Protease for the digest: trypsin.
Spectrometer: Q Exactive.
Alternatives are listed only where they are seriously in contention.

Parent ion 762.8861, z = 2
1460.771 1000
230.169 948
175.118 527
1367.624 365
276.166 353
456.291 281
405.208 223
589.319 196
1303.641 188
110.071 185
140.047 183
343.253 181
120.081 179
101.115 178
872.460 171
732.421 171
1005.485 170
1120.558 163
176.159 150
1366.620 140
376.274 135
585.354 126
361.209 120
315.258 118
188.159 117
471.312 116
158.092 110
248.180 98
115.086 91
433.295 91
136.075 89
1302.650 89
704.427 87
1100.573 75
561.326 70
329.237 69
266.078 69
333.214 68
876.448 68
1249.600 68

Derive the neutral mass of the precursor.
1523.758 Da, where the mass equals 2 times (m/z − 1.00728).

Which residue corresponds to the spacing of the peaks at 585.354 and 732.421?
The interval measures 147.067 and matches phenylalanine (F), residue mass 147.068.

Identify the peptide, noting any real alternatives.
(+229.16)-LQNFWSDETR
Probability: 99%
Alternative assignments: none close

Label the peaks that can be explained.
imm F 120.081; y1-NH3 158.092; y1 175.118; intact tag 230.169; y2 276.166; a1 315.258; b1 343.253; y3 405.208; b2 471.312; b3 585.354; a4 704.427; b4 732.421; b7 1120.558; b8 1249.600

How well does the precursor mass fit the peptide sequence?
m/z (calc) = 762.8858; error = +0.3 ppm.

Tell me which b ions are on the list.
b1, b2, b3, b4, b7 and b8.

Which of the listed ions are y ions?
y1, y2 and y3.